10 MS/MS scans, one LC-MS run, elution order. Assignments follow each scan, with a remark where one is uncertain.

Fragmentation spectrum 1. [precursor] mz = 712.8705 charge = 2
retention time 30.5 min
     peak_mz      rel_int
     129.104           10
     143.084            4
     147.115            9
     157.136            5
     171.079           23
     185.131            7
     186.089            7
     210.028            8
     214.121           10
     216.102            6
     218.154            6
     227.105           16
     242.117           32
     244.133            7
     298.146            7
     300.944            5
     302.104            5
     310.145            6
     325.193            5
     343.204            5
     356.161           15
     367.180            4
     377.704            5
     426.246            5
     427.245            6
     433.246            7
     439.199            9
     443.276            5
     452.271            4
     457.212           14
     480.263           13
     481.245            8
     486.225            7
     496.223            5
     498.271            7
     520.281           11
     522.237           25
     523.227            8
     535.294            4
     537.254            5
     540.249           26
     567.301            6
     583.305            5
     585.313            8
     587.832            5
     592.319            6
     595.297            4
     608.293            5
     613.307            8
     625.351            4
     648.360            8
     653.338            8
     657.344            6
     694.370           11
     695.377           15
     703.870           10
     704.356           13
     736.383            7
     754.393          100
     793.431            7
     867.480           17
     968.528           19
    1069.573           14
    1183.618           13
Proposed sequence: (fo)-AAANTTLPHSSGAAK
Assignment confidence: 0.85
Other candidates: something unlisted, probability 0.15
Modified residues: formylation on the N-terminus
Marked peaks:
129.104 y(1)-H2O
143.084 a(2)
147.115 y(1)
171.079 b(2)
186.089 int. AN
214.121 a(3)
216.102 int. NT
218.154 y(2)
242.117 b(3)
356.161 b(4)
377.704 y(8)++
433.246 y(5)
439.199 b(5)-H2O
457.212 b(5)
520.281 y(6)
535.294 y(11)++
540.249 b(6)-H2O
583.305 y(12)-H2O++
592.319 y(12)++
595.297 b(13)-H2O++
653.338 b(7)-H2O
657.344 y(7)
703.870 precursor-H2O++
704.356 precursor-NH3++
736.383 y(8)-H2O
754.393 y(8)
867.480 y(9)
968.528 y(10)
1069.573 y(11)
1183.618 y(12)

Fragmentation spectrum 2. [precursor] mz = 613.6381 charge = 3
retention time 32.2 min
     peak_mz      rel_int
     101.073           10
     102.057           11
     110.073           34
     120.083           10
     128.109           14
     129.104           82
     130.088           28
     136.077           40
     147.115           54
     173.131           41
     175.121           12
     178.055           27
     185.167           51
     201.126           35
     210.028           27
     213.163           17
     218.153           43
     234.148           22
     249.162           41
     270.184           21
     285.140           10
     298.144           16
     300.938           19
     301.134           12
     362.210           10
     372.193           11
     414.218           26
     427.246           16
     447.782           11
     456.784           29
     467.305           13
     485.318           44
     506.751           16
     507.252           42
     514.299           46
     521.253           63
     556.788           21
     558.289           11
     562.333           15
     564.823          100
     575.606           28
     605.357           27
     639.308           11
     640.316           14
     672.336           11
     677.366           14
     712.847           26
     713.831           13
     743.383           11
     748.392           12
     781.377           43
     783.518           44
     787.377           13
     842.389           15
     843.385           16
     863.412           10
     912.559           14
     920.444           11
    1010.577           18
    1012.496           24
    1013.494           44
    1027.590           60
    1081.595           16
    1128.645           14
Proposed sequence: IYHFNKDGDADSIQSK selected as M+1
Assignment confidence: 0.99
Other candidates: none found
Modified residues: none
Marked peaks:
101.073 Q immonium
110.073 H immonium
120.083 F immonium
129.104 y(1)-H2O
130.088 y(1)-NH3
136.077 Y immonium
147.115 y(1)
234.148 y(2)
249.162 a(2)
362.210 y(3)
414.218 b(3)
521.253 y(14)+++
562.333 y(5)
575.606 y(15)+++
639.308 y(12)++
677.366 y(6)
712.847 y(13)++
748.392 y(7)
781.377 y(14)++
863.412 y(8)
920.444 y(9)

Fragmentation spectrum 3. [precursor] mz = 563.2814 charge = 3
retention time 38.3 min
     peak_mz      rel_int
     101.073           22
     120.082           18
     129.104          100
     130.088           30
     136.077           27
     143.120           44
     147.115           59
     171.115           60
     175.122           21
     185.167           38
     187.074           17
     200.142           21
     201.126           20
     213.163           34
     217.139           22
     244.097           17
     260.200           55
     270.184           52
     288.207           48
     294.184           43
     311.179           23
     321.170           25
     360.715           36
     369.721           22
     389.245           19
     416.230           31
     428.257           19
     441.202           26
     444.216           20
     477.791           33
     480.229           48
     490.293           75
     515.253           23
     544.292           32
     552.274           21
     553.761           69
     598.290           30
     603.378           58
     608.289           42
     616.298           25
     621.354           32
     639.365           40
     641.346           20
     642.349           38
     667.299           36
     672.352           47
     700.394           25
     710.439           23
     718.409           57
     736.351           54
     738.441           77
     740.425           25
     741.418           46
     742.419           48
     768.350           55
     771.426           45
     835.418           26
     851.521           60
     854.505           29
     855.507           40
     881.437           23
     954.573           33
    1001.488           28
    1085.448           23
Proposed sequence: AKEDATADDAD(-h2o)LTELK
Assignment confidence: 0.55
Other candidates: AKEDATADD(-h2o)ADLTELK, probability 0.15; AKEDATAD(-h2o)DADLTELK, probability 0.15; something unlisted, probability 0.15
Same sequence; the site is what is uncertain.
Taxon: Leuconostoc gelidum
Marked peaks, assuming the first:
129.104 y(1)-H2O
130.088 y(1)-NH3
147.115 y(1)
200.142 b(2)
260.200 y(2)
311.179 b(3)-H2O
389.245 y(3)
441.202 int. D(-h2o)LTE
444.216 b(4)
490.293 y(4)
515.253 b(5)
598.290 b(6)-H2O
603.378 y(5)
616.298 b(6)
700.394 y(6)
771.426 y(7)
1001.488 y(9)
1085.448 b(11)

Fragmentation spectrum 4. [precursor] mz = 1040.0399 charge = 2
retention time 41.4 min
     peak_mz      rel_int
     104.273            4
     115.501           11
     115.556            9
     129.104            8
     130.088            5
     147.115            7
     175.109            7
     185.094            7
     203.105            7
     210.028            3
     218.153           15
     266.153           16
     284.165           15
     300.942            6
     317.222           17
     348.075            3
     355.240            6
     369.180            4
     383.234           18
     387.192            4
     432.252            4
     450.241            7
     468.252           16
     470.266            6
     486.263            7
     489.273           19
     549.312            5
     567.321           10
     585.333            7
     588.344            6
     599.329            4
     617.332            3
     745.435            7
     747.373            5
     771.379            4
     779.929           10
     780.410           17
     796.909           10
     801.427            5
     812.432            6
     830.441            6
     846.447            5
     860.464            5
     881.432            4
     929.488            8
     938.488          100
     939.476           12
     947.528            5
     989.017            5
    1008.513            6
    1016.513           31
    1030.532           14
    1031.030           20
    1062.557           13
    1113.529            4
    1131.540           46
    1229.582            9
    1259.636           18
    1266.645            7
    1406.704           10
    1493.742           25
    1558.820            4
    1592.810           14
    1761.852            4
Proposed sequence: TTPSVVSFKN(deam)GENQVGDVAK selected as M+1
Assignment confidence: 0.90
Other candidates: none found
Modified residues: deamidation on N10
Marked peaks:
129.104 y(1)-H2O
130.088 y(1)-NH3
147.115 y(1)
175.109 a(2)
185.094 b(2)-H2O
203.105 b(2)
218.153 y(2)
266.153 int. PSV-H2O
284.165 int. PSV
317.222 y(3)
369.180 b(4)-H2O
383.234 int. PSVV
387.192 b(4)
432.252 y(4)
468.252 b(5)-H2O
470.266 int. PSVVS
486.263 b(5)
489.273 y(5)
567.321 b(6)-H2O
585.333 b(6)
588.344 y(6)
747.373 y(14)++
796.909 y(15)++
801.427 b(8)-H2O
812.432 y(8)-H2O
830.441 y(8)
846.447 y(16)++
881.432 b(17)++
929.488 y(18)-H2O++
938.488 y(18)++
947.528 b(9)
989.017 y(19)++
1016.513 y(10)
1030.532 precursor-H2O++
1031.030 precursor-NH3++
1062.557 b(10)
1113.529 y(11)-H2O
1131.540 y(11)
1259.636 y(12)
1406.704 y(13)
1493.742 y(14)
1592.810 y(15)
1761.852 b(17)

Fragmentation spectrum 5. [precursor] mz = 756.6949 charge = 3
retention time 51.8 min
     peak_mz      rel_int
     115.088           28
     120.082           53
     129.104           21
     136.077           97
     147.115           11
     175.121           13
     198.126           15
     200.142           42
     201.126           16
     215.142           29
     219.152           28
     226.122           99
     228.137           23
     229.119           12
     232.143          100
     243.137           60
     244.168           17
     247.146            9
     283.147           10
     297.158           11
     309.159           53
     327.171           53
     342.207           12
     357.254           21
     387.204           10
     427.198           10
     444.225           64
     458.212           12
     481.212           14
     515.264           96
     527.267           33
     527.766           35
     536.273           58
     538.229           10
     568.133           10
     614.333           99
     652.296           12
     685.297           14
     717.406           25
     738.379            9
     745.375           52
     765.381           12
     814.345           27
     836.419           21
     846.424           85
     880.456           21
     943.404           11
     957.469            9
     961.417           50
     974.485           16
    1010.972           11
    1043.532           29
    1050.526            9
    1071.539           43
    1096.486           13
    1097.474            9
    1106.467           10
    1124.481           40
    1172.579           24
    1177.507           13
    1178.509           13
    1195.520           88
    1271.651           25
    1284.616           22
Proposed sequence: EVDHGFEFYAPQTMVAPDGR selected as M+2
Assignment confidence: 0.99
Other candidates: none found
Modified residues: none
Marked peaks:
120.082 F immonium
136.077 Y immonium
175.121 y(1)
198.126 int. PQ-CO
201.126 a(2)
226.122 int. PQ
229.119 b(2)
232.143 y(2)
297.158 int. APQ
309.159 int. PQT-H2O
327.171 int. PQT
427.198 y(4)-NH3
444.225 y(4)
458.212 int. PQTM
481.212 b(4)
515.264 y(5)
527.267 y(10)-H2O++
527.766 y(10)-H2O++ iso1
536.273 y(10)++
538.229 b(5)
614.333 y(6)
685.297 b(6)
745.375 y(7)
814.345 b(7)
846.424 y(8)
943.404 b(8)-H2O
961.417 b(8)
974.485 y(9)
1071.539 y(10)
1096.486 a(9)
1106.467 b(9)-H2O
1124.481 b(9)
1177.507 b(10)-H2O
1178.509 b(10)-H2O iso1
1195.520 b(10)

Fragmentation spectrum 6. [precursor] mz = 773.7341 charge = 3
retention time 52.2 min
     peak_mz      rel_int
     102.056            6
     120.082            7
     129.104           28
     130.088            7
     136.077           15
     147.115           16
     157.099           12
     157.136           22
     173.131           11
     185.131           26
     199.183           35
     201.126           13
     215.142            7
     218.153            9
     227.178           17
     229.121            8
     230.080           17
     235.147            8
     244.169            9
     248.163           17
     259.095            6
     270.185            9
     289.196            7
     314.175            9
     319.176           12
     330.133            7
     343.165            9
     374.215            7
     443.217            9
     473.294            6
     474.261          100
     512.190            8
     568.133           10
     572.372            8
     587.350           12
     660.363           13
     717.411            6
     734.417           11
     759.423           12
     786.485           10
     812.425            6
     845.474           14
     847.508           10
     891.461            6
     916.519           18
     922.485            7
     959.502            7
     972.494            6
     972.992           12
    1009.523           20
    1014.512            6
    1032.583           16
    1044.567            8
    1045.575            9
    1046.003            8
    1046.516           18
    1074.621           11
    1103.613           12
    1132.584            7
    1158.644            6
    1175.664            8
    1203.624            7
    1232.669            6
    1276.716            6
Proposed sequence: ILM(ox)YNSVDKEVSYVNAWAAK selected as M+2
Assignment confidence: 0.85
Other candidates: something unlisted, probability 0.15
Modified residues: oxidation on M3
Taxon: Leuconostoc gelidum
Marked peaks:
102.056 E immonium
129.104 y(1)-H2O
130.088 y(1)-NH3
136.077 Y immonium
147.115 y(1)
199.183 a(2)
201.126 y(2)-NH3
218.153 y(2)
227.178 b(2)
374.215 b(3)
512.190 int. M(ox)YNS
759.423 y(7)
922.485 y(8)
972.494 y(17)++
972.992 y(17)++ iso1
1009.523 y(9)
1046.003 y(18)++

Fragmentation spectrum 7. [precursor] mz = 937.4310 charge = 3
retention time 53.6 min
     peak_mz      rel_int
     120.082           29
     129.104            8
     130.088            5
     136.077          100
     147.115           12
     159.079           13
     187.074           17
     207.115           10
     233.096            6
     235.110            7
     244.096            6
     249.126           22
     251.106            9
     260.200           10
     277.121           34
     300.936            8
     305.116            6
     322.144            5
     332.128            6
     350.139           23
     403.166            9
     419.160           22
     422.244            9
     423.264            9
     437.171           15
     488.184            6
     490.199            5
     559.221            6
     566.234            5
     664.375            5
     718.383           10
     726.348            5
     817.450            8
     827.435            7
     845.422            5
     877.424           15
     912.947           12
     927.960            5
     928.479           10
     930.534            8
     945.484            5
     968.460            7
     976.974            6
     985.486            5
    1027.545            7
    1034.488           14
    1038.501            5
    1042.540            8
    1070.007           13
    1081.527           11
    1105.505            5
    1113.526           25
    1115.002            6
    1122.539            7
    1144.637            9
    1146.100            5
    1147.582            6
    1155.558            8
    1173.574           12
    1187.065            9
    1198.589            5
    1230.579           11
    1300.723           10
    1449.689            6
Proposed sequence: DAYSFSADQAGLDQAFHNM(ox)ETAYIK selected as M+1
Assignment confidence: 0.99
Other candidates: none found
Modified residues: oxidation on M19
Marked peaks:
120.082 F immonium
129.104 y(1)-H2O
130.088 y(1)-NH3
136.077 Y immonium
147.115 y(1)
159.079 a(2)
187.074 b(2)
207.115 int. AY-CO
233.096 int. YS-H2O
235.110 int. AY
244.096 int. DQ
251.106 int. YS
260.200 y(2)
322.144 a(3)
332.128 b(3)-H2O
350.139 b(3)
419.160 b(4)-H2O
423.264 y(3)
437.171 b(4)
566.234 b(5)-H2O
726.348 y(12)-NH3++
845.422 y(15)-CH4SO++
877.424 y(15)++
912.947 y(16)++
968.460 y(17)-NH3++
976.974 y(17)++
985.486 y(8)
1034.488 y(18)++
1070.007 y(19)++
1081.527 y(20)-CH4SO++
1105.505 y(9)-NH3
1113.526 y(20)++
1122.539 y(9)
1187.065 y(21)++
1230.579 y(22)++

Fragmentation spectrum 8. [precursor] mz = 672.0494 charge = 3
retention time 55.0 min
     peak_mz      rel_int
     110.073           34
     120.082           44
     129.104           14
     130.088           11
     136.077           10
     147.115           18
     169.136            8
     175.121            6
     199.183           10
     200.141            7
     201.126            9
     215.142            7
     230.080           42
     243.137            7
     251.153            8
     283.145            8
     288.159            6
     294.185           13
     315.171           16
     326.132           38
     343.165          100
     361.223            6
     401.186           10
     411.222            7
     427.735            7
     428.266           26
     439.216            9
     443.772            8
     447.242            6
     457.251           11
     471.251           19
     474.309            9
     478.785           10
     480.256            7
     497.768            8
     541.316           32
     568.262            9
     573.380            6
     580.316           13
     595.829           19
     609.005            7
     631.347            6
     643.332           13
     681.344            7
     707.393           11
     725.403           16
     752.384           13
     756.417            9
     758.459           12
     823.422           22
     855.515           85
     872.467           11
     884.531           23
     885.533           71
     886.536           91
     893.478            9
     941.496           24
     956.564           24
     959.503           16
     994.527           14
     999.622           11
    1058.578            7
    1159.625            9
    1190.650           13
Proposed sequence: (cam)-RVDIPSFSVTPGQVISVR
Assignment confidence: 0.25
Other candidates: RVD(cam)IPSFSVTPGQVISVR, probability 0.20; something unlisted, probability 0.55
Same sequence; the site is what is uncertain.
Marked peaks, assuming the first:
120.082 F immonium
175.121 y(1)
283.145 int. PGQ
288.159 int. SVT
361.223 y(3)
427.735 b(7)-H2O++
471.251 b(8)-H2O++
474.309 y(4)
478.785 y(9)++
480.256 b(8)++
541.316 b(4)
573.380 y(5)
580.316 b(10)++
707.393 b(6)-H2O
725.403 b(6)
758.459 y(7)
855.515 y(8)
872.467 b(7)
941.496 b(8)-H2O
956.564 y(9)
959.503 b(8)
1058.578 b(9)
1159.625 b(10)

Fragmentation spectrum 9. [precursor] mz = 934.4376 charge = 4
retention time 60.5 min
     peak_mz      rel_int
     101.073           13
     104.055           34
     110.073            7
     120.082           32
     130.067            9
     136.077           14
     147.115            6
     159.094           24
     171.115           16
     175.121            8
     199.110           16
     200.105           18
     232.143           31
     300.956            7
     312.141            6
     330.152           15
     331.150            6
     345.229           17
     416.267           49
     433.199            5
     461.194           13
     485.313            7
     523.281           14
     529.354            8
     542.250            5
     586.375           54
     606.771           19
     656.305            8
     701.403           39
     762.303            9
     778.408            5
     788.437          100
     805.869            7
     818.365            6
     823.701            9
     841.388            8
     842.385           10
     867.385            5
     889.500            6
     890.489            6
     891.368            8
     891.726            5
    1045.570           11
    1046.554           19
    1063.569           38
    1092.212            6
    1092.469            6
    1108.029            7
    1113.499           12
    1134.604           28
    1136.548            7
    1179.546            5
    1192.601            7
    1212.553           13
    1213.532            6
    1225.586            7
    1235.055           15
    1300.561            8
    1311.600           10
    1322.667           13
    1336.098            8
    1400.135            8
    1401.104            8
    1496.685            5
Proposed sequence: TPMMWDIAHEVGQNAGKDDEWGMAQFSDGIALGR selected as M+1
Assignment confidence: 0.99
Other candidates: none found
Modified residues: none
Marked peaks:
101.073 Q immonium
104.055 M immonium
110.073 H immonium
120.082 F immonium
159.094 W immonium
171.115 a(2)
175.121 y(1)
199.110 b(2)
200.105 int. AQ
232.143 y(2)
312.141 b(3)-H2O
330.152 b(3)
331.150 int. MAQ
345.229 y(3)
416.267 y(4)
433.199 a(4)
461.194 b(4)
523.281 y(10)-H2O++
529.354 y(5)
542.250 b(9)++
586.375 y(6)
606.771 b(10)++
656.305 b(11)++
701.403 y(7)
762.303 b(6)
788.437 y(8)
805.869 b(14)++
823.701 b(22)+++
841.388 b(15)++
867.385 b(23)+++
1063.569 y(10)
1113.499 b(20)++
1134.604 y(11)
1235.055 b(22)++
1300.561 b(23)++
1311.600 b(11)
1322.667 y(13)
1336.098 b(24)++
1496.685 b(13)

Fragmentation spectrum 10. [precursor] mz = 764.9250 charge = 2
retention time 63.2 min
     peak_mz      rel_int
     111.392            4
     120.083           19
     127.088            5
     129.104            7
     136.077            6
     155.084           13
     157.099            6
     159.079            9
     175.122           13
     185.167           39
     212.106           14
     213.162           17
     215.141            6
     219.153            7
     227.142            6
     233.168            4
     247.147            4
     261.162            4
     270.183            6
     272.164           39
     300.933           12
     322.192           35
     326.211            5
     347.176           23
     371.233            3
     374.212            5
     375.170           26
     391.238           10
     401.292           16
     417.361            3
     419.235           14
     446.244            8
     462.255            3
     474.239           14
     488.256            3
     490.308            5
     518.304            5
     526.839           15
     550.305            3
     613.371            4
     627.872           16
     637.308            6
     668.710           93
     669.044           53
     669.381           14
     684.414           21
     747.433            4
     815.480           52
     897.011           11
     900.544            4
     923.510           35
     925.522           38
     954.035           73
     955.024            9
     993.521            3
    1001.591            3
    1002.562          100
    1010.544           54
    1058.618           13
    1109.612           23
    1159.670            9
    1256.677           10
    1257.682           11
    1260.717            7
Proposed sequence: TGLFVSPYIIDFR selected as M+1
Assignment confidence: 0.99
Other candidates: none found
Modified residues: none
Taxon: Leuconostoc gelidum
Marked peaks:
120.083 F immonium
136.077 Y immonium
159.079 b(2)
175.122 y(1)
272.164 b(3)
322.192 y(2)
374.212 int. PYI
391.238 a(4)
419.235 b(4)
462.255 y(7)++
490.308 a(5)
518.304 b(5)
550.305 y(4)
923.510 y(7)
993.521 y(8)-NH3
1010.544 y(8)
1109.612 y(9)
1256.677 y(10)
1257.682 y(10) iso1

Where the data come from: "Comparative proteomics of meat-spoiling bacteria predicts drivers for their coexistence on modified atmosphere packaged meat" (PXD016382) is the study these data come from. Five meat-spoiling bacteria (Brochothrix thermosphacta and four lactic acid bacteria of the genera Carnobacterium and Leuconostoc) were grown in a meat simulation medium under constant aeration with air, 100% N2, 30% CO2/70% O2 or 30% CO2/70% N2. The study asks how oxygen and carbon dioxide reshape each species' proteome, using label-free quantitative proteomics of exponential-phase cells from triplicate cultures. Conditions of this sample: material: bacterial cells; medium: meat simulation medium; time: exponential growth phase. The peptides come from proteins digested with trypsin. Note that the data were acquired on Q Exactive HF-X with HCD fragmentation.